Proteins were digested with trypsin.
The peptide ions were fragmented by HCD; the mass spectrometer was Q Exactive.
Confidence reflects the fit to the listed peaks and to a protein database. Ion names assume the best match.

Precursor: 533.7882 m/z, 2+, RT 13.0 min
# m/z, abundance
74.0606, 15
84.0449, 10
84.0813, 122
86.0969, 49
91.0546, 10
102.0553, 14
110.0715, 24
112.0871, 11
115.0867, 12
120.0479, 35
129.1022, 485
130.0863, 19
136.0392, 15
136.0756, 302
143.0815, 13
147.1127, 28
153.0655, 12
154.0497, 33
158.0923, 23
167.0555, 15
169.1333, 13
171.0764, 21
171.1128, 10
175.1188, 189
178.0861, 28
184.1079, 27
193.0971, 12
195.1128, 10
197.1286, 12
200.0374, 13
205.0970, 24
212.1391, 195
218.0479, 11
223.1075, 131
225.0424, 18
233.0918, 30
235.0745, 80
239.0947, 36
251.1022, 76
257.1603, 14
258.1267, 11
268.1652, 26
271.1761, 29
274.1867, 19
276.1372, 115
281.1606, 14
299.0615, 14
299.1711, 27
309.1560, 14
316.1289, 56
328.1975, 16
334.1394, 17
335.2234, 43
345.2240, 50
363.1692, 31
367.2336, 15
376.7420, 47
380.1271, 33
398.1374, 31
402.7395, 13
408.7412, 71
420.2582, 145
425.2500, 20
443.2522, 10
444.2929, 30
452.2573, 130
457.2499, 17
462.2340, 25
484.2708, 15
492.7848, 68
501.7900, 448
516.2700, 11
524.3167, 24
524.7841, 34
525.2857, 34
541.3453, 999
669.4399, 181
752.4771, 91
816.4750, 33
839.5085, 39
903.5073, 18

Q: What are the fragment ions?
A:
  175.1188 y1 +R
  274.1867 y2 +V
  345.2240 y3 +A
  444.2929 y4 +V
  541.3453 y5 +P
  271.1761 y5(2+)
  669.4399 y6 +K
  335.2234 y6(2+)
  816.4750 y7 +M(+15.99)
  408.7412 y7(2+)
  903.5073 y8 +S
  452.2573 y8(2+)
  251.1022 b2 +YS
  398.1374 b3 +M(+15.99)
  158.0923 y1-NH3
  257.1603 y2-NH3
  328.1975 y3-NH3
  524.3167 y5-NH3
  752.4771 y7-CH4SO
  376.7420 y7-CH4SO(2+)
  839.5085 y8-CH4SO
  420.2582 y8-CH4SO(2+)
  443.2522 y8-H2O(2+)
  233.0918 b2-H2O
  334.1394 b3-CH4SO
  380.1271 b3-H2O
  462.2340 b4-CH4SO
  223.1075 a2
  501.7900 p-CH4SO(2+)
  524.7841 p-H2O(2+)
  169.1333 int(PV-CO)
  171.1128 int(VA)
  197.1286 int(PV)
  235.0745 int(SM(+15.99))
  268.1652 int(PVA)
  276.1372 int(M(+15.99)K)
  363.1692 int(SM(+15.99)K)
  367.2336 int(PVAV)
  84.0813 Imm-K-NH3
  112.0871 Imm-R-NH3
  136.0756 Imm-Y
  525.2857 p-H2O(2+) M+1

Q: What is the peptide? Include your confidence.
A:
  YSM(+15.99)KPVAVR	99%

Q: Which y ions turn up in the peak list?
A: y1, y2, y3, y4, y5, y6, y7 and y8.